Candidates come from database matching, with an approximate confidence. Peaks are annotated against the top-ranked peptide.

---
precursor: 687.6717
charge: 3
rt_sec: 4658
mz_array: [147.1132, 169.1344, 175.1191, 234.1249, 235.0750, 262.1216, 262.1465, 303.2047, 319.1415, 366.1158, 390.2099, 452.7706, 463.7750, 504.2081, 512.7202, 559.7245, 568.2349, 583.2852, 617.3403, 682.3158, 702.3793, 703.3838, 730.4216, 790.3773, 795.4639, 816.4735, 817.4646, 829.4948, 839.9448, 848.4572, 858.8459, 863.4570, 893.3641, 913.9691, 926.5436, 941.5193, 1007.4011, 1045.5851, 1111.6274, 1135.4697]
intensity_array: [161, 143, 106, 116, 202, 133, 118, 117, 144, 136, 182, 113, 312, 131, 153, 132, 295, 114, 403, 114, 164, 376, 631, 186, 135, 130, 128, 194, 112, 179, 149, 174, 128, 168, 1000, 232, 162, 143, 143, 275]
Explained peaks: 175.12 is y1 | 235.08 is b2 | 366.12 is b3 | 390.21 is y3 | 463.78 is y8++ | 504.21 is b9++ | 559.72 is b10-NH3++ | 568.23 is b10++ | 617.34 is y5 | 730.42 is y6 | 829.49 is y7 | 848.46 is y15++ | 893.36 is b8 | 913.97 is y16++ | 926.54 is y8 | 1007.40 is b9 | 1135.47 is b10
Candidate sequences:
1. M[Oxidation]SMANRGQ[Deamidated]NQPVLNITNR | low
2. M[Oxidation]SMAN[Deamidated]RGQNQPVLNITNR | very low
Same sequence; the site is what is uncertain.
Organism: Mus musculus; Measured neutral mass: 2059.993 Da

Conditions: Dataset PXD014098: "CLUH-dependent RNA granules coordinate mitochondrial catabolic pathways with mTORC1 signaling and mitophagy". Material from Mus musculus was analysed. The study asks how the mRNA-binding protein CLUH organises mitochondrial metabolism in liver cells in response to nutrients. Label-free proteomics compared primary hepatocytes from liver-specific Cluh knockout mice and wild-type littermates, under basal glucose-rich medium and after 2 h of HBSS starvation. Conditions of this sample: material: primary hepatocytes; genotype: liver-specific Cluh knockout. Digest: trypsin. Acquired on Q Exactive with HCD.